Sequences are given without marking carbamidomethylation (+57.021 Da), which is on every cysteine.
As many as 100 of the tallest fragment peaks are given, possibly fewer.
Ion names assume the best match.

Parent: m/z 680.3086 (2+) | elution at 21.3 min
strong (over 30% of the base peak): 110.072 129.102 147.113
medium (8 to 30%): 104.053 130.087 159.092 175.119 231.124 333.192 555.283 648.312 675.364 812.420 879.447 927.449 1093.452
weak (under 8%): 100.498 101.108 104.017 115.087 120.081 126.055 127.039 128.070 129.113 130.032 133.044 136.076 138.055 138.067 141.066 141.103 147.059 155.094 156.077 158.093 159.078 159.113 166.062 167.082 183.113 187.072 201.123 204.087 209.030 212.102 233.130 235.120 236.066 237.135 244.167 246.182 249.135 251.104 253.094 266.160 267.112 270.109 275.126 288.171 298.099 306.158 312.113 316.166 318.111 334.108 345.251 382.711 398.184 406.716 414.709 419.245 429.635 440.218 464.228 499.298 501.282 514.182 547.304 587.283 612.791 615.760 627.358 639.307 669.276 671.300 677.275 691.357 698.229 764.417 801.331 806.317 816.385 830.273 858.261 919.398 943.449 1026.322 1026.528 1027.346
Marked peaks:
110.07 immonium H
648.31 prec-64(2+)
104.05 immonium M
175.12 y1
927.45 y7
555.28 y9-64(2+)
812.42 y6
675.36 y5
547.30 y4
464.23 y7(2+)
334.11 b3
270.11 b3-64
587.28 y9(2+)
671.30 prec-18(2+)
406.72 y6(2+)
419.25 y3
187.07 b2
1026.53 y8
129.11 immonium R
158.09 y1-17
159.08 a2
306.16 y2
Leading candidate: ADM(ox)VDHQQLMR - confident
PTMs: oxidation on M3
Monoisotopic mass: 1358.6071 Da
Intensity explained: 36%
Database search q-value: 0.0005
Source protein: Dynamin family protein (M513_10389, A0A085LUW3)
Residues: 221-231
Taxon: Trichuris suis
Order taken from the database: A1-D2

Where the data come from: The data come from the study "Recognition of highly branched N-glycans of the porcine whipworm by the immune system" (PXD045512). organism=Trichuris suis. Enzymatic digestion was performed using trypsin. Analysis was carried out on Q Exactive.